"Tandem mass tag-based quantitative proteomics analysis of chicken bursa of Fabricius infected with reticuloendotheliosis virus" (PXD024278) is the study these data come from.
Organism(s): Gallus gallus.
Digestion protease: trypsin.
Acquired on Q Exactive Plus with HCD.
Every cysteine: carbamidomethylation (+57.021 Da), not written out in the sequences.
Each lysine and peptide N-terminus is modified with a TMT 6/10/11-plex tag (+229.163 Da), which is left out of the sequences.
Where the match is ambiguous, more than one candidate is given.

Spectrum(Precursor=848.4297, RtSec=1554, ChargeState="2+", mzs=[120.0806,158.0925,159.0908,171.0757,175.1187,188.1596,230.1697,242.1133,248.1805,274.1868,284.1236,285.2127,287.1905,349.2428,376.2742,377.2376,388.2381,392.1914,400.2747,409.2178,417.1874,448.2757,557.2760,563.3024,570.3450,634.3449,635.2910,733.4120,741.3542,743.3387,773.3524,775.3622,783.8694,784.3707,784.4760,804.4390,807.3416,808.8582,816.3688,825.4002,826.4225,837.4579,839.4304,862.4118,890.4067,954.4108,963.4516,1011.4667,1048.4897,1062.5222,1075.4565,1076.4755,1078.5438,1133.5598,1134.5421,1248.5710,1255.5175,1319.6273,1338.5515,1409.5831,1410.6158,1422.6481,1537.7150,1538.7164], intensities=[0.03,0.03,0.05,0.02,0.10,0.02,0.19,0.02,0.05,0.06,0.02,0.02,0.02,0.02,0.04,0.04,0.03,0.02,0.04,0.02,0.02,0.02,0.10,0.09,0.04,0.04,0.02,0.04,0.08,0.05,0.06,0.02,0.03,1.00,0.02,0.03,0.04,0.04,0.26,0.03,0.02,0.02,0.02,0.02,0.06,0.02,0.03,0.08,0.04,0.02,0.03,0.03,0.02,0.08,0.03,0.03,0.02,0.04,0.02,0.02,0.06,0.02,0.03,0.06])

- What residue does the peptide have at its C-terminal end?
  R, arginine.

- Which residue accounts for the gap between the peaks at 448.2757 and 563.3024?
  Observed 115.0267, residue mass 115.0269, matched to aspartate (D).

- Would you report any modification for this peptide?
  Negative.

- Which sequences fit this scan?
    FADAVATQMEEVR: 99%

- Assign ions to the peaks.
  230.1697 -> intact tag | 175.1187 -> y1 | 563.3024 -> b3 | 1133.5598 -> y10 | 773.3524 -> y6-H2O | 274.1868 -> y2 | 377.2376 -> b1 | 634.3449 -> b4 | 733.4120 -> b5 | 1319.6273 -> y12 | 120.0806 -> imm. F | 804.4390 -> b6 | 158.0925 -> y1-NH3 | 963.4516 -> y8 | 448.2757 -> b2 | 839.4304 -> p-H2O²⁺ | 349.2428 -> a1 | 1062.5222 -> y9

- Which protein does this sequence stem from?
  Rho GTPase activating protein 30 (LOC101749378, A0A8V1AGK1), residues 119 to 131.

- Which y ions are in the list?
  y1, y2, y8, y9, y10 and y12.

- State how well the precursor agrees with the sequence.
  The calculated m/z is 848.4323, so the error is -3.1 ppm.

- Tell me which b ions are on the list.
  b1, b2, b3, b4, b5 and b6.